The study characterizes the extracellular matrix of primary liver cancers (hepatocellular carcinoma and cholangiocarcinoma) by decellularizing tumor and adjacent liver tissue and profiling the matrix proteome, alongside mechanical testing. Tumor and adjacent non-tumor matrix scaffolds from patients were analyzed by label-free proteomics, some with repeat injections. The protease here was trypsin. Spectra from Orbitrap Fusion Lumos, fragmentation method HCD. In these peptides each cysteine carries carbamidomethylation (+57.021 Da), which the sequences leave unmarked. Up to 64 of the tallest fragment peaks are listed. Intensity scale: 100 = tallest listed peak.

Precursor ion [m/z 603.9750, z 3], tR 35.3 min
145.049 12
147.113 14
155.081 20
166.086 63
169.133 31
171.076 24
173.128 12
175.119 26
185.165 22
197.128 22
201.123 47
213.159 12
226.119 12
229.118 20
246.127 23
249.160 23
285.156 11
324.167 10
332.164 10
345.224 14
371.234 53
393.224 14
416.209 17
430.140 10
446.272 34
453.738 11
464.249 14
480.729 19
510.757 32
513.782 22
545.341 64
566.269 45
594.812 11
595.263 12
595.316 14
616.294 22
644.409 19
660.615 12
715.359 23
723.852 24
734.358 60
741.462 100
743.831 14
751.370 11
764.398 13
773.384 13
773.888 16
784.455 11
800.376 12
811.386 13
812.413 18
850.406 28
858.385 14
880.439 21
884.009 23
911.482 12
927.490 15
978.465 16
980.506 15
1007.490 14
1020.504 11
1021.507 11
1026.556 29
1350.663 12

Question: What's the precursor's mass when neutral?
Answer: First m/z − 1.00728, then × 3: 1808.903 Da.

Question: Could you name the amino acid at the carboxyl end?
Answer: Phenylalanine (F)

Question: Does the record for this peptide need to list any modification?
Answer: No, nothing to report.

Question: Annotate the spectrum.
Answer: y(1) = 166.086 | y(8) = 880.439 | y(16)^2 = 812.413 | b(3) = 324.167 | b(6) = 566.269 | b(7)^2 = 332.164 | b(8) = 734.358 | b(9)^2 = 416.209 | b(15)^2 = 723.852 | b(16)^2 = 773.384 | internal GAP = 226.119 | b(16)^2+i = 773.888

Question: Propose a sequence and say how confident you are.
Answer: SVHNGAPAPVSGEKDVVF
Certainty: near certain

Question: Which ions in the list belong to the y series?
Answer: y1, y8 and y16.

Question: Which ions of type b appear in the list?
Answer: b3, b6, b7, b8, b9, b15 and b16.

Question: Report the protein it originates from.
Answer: Collagen alpha-3(VI) chain (COL6A3, P12111), residues 1015 to 1032.